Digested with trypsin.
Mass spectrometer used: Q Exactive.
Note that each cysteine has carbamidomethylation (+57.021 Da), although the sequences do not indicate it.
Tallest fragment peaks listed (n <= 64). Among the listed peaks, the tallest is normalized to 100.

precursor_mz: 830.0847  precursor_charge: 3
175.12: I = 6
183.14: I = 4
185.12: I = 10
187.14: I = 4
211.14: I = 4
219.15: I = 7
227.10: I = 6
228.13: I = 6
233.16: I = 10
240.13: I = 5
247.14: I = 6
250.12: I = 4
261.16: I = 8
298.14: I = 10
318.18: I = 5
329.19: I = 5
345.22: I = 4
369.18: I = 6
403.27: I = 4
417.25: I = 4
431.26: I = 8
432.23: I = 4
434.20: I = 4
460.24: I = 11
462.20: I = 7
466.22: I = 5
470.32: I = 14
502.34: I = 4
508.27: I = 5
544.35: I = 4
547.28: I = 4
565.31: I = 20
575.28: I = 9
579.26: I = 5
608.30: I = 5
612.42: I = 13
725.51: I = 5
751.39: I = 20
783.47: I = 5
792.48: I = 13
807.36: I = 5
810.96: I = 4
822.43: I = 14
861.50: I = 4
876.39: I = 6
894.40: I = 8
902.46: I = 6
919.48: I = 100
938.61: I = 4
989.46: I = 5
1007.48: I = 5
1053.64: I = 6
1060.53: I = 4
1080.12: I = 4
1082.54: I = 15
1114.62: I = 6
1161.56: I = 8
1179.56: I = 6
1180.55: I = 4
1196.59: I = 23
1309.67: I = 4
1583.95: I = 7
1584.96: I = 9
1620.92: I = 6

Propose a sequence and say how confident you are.
LASCFLDSLATLNYPAWGYGLR
Probability correct: 99%
Other candidates: none

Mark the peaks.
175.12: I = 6 y1
183.14: I = 4 unknown
185.12: I = 10 unknown
187.14: I = 4 unknown
211.14: I = 4 unknown
219.15: I = 7 unknown
227.10: I = 6 unknown
228.13: I = 6 unknown
233.16: I = 10 unknown
240.13: I = 5 unknown
247.14: I = 6 unknown
250.12: I = 4 unknown
261.16: I = 8 unknown
298.14: I = 10 unknown
318.18: I = 5 unknown
329.19: I = 5 unknown
345.22: I = 4 y3
369.18: I = 6 unknown
403.27: I = 4 unknown
417.25: I = 4 unknown
431.26: I = 8 unknown
432.23: I = 4 unknown
434.20: I = 4 unknown
460.24: I = 11 y8^2
462.20: I = 7 unknown
466.22: I = 5 unknown
470.32: I = 14 unknown
502.34: I = 4 unknown
508.27: I = 5 unknown
544.35: I = 4 unknown
547.28: I = 4 unknown
565.31: I = 20 y5
575.28: I = 9 unknown
579.26: I = 5 b5
608.30: I = 5 unknown
612.42: I = 13 unknown
725.51: I = 5 unknown
751.39: I = 20 y6
783.47: I = 5 unknown
792.48: I = 13 unknown
807.36: I = 5 unknown
810.96: I = 4 unknown
822.43: I = 14 y7
861.50: I = 4 unknown
876.39: I = 6 b8-H2O
894.40: I = 8 b8
902.46: I = 6 unknown
919.48: I = 100 y8
938.61: I = 4 unknown
989.46: I = 5 b9-H2O
1007.48: I = 5 b9
1053.64: I = 6 unknown
1060.53: I = 4 unknown
1080.12: I = 4 unknown
1082.54: I = 15 y9
1114.62: I = 6 unknown
1161.56: I = 8 b11-H2O
1179.56: I = 6 b11
1180.55: I = 4 unknown
1196.59: I = 23 y10
1309.67: I = 4 y11
1583.95: I = 7 unknown
1584.96: I = 9 unknown
1620.92: I = 6 unknown

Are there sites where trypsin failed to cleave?
It has none.

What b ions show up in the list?
b5, b8, b9 and b11.

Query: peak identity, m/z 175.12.
m/z 175.12 is labelled y1, which refers to the last residue (R), charge 1+.

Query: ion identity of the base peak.
The peak at m/z 919.48 is y8: the last 8 residues (PAWGYGLR), charge 1+.